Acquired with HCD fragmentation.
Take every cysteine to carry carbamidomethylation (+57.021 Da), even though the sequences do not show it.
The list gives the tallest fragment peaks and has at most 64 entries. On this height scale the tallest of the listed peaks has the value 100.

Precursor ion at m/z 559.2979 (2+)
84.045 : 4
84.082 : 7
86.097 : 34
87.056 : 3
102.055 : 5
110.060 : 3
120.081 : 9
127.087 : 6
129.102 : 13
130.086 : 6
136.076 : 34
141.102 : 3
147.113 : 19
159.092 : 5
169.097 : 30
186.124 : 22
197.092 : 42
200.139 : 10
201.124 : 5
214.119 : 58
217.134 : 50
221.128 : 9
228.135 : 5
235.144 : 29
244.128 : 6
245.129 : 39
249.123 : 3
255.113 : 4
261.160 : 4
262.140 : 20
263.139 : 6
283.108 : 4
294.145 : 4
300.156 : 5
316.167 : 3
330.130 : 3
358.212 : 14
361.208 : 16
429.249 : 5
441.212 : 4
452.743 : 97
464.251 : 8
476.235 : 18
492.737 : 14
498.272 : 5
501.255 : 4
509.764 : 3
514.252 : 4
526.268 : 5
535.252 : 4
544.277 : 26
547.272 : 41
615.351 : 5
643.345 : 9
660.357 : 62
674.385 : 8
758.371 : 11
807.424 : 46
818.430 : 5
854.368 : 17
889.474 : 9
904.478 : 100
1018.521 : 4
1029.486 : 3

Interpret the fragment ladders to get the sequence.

Converting the precursor at m/z 559.2979 (2+) to neutral mass gives 1116.581 Da.

In the y series, reading runs from the C-terminus and begins at water plus a proton (19.018):
y1 147.113: +128.095 = K
y2 262.140: +115.027 = D
y3 361.208: +99.068 = V
y4 476.235: +115.027 = D
y5 547.272: +71.037 = A
y6 660.357: +113.085 = L/I
y7 807.424: +147.067 = F
y8 904.478: +97.054 = P
y9 1018.521: +114.043 = N
From the final y ion to the whole peptide (MH+): 99.07 = V

The matching sequence is VNPFLADVDK, which has a calculated mass of 1116.582 Da. Telling L from I takes more than these masses.

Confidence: near certain, 99%
Annotation: 84.082 is Imm-K-NH3 | 86.097 is Imm-L/I | 87.056 is Imm-N | 120.081 is Imm-F | 129.102 is y1-H2O | 130.086 is y1-NH3 | 147.113 is y1 | 186.124 is a2 | 197.092 is b2-NH3 | 214.119 is b2 | 217.134 is int PF-CO | 244.128 is y2-H2O | 245.129 is int PF | 261.160 is int FL | 262.140 is y2 | 294.145 is b3-NH3 | 300.156 is int LAD | 330.130 is int DVD | 358.212 is int PFL | 361.208 is y3 | 429.249 is int PFLA | 441.212 is b4-NH3 | 452.743 is y8 2+ | 476.235 is y4 | 501.255 is y9-NH3 2+ | 509.764 is y9 2+ | 544.277 is int PFLAD | 547.272 is y5 | 643.345 is int PFLADV | 660.357 is y6 | 807.424 is y7 | 904.478 is y8 | 1018.521 is y9